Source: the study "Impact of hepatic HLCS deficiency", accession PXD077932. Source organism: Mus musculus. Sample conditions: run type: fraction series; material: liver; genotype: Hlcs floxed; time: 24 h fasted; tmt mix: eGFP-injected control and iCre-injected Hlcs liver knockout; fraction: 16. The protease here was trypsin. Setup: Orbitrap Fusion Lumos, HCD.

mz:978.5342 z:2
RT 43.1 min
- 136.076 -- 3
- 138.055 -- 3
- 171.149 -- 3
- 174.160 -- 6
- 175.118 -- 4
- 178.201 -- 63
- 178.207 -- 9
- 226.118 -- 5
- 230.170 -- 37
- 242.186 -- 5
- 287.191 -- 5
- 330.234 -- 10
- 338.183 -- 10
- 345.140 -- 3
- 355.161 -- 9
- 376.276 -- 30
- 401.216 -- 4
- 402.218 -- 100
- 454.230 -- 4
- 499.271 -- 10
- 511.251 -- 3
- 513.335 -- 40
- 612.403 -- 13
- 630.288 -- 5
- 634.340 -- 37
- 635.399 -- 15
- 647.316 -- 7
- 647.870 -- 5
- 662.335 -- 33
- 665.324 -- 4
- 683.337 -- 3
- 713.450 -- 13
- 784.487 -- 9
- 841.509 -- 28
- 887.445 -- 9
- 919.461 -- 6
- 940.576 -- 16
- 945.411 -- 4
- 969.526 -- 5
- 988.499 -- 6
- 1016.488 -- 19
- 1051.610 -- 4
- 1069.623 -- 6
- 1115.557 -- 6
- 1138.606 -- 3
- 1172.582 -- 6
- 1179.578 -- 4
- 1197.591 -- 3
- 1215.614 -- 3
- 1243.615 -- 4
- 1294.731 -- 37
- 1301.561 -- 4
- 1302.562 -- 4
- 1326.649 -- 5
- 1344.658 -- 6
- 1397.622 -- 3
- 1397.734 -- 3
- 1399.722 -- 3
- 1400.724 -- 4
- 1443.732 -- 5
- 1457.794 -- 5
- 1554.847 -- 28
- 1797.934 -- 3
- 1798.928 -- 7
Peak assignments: 136.076 is imm. Y | 226.118 is PQ internal | 230.170 is whole tag | 287.191 is b1 | 338.183 is TVH internal | 355.161 is PQE internal | 376.276 is y1 | 402.218 is b2 | 454.230 is PQEV internal | 499.271 is b3 | 511.251 is PQEVG internal | 513.335 is y2 | 612.403 is y3 | 634.340 is a4 | 647.870 is y10++ | 662.335 is b4 | 713.450 is y4 | 784.487 is y5 | 841.509 is y6 | 887.445 is b6 | 940.576 is y7 | 969.526 is parent-H2O++ | 988.499 is a7 | 1016.488 is b7 | 1051.610 is y8-H2O | 1069.623 is y8 | 1115.557 is b8 | 1172.582 is b9 | 1215.614 is a10 | 1243.615 is b10 | 1294.731 is y10 | 1326.649 is b11-H2O | 1344.658 is b11 | 1443.732 is b12 | 1457.794 is y11 | 1554.847 is y12
Proposed peptides:
- (tmt)-GDPYPQEVGATVHK(tmt) [0.99]
Precursor mass error: +1.0 ppm; Explained intensity: 74%; Bond coverage: 12 of 13; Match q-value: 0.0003; From protein: Ferrochelatase, mitochondrial (Fech, P22315); Organism: Mus musculus; Residues whose order the peaks leave open: P5-Q6